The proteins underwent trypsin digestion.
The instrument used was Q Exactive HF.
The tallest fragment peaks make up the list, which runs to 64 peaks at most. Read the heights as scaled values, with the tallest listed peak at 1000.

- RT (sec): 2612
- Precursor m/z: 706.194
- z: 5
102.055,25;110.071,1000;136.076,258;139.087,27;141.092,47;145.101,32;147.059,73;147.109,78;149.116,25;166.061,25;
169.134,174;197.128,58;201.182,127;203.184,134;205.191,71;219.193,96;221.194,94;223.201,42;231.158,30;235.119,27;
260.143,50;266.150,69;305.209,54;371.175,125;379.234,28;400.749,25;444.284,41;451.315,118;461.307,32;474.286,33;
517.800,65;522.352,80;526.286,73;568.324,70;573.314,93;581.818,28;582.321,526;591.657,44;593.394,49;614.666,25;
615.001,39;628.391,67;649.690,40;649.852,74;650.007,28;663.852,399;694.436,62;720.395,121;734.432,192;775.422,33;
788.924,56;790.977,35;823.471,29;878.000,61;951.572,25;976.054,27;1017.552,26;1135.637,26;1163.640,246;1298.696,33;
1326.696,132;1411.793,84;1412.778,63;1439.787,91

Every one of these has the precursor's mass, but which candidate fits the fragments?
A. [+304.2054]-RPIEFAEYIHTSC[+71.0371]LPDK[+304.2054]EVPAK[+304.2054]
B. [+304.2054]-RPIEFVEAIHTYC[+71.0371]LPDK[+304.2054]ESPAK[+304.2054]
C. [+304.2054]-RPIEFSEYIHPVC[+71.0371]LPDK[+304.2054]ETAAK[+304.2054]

Answer: C, [+304.2054]-RPIEFSEYIHPVC[+71.0371]LPDK[+304.2054]ETAAK[+304.2054].

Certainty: fairly confident
Assignments: y1 = 451.32, y2 = 522.35, y3 = 593.39, y4 = 694.44, y5 = 823.47, y6++ = 628.39, y8++ = 734.43, y9++ = 790.98, y10++ = 878.00, y12++ = 976.05, b1 = 461.31, b1++ = 231.16, b4++ = 400.75, b5++ = 474.29, b6++ = 517.80, b7 = 1163.64, b7++ = 582.32, b8 = 1326.70, b8++ = 663.85, b9 = 1439.79, b9++ = 720.40, b10++ = 788.92, b10+++ = 526.29, b12+++ = 591.66, b6-NH3 = 1017.55, b7-H2O++ = 573.31, a7 = 1135.64, a8 = 1298.70, a9 = 1411.79, int PV-CO = 169.13, int PV = 197.13, int HP = 235.12, int PVC[+71.0371] = 371.18, E immonium = 102.06, H immonium = 110.07, Y immonium = 136.08